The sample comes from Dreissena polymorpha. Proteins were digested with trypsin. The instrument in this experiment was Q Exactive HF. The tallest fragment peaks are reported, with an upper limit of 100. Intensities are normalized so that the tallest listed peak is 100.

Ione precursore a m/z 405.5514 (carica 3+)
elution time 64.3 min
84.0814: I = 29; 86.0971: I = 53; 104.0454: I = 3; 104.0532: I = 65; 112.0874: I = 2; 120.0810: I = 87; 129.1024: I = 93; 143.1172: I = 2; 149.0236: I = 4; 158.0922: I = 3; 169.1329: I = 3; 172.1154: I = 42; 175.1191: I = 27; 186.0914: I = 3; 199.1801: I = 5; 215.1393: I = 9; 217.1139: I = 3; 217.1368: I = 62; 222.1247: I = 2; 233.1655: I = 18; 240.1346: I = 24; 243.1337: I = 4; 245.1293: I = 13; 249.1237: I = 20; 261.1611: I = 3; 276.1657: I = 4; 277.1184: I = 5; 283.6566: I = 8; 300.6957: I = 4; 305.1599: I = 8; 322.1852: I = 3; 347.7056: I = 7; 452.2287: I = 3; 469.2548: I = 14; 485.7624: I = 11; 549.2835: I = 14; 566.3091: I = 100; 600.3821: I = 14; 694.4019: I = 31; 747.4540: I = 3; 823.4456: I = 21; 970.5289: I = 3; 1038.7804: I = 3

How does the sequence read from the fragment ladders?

The uncharged mass of the precursor at m/z 405.5514 (3+) is 1213.632 Da.

y series, read from the C-terminus, starting from water plus a proton (19.018):
y1 175.1191: +156.1013 = R
y2 322.1852: +147.0661 = F
y3 469.2548: +147.0696 = F
y4 566.3091: +97.0543 = P
y5 694.4019: +128.0928 = K
y6 823.4456: +129.0437 = E
The gap from the last y ion to the whole peptide (MH+) is 391.19, which corresponds to an unassigned stretch

Partial sequence: {391.19}EKPFFR.

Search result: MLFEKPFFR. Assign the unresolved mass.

391.19 Da is MLF, whose residues add up to 391.193.
The whole peptide comes to 1213.632 Da, against 1213.632 measured.

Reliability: 0.99
Ion assignments: 566.31 y(4) | 120.08 imm F | 104.05 imm M | 217.14 a(2) | 86.10 imm L/I | 694.40 y(5) | 84.08 imm K-NH3 | 175.12 y(1) | 823.45 y(6) | 249.12 int(FE-CO) | 233.17 int(LF-CO) | 469.25 y(3) | 549.28 y(4)-NH3 | 245.13 b(2) | 485.76 y(7) 2+ | 305.16 y(2)-NH3 | 283.66 y(4) 2+ | 347.71 y(5) 2+ | 277.12 int(FE) | 322.19 y(2) | 158.09 y(1)-NH3 | 261.16 int(LF) | 452.23 y(3)-NH3 | 112.09 imm R-NH3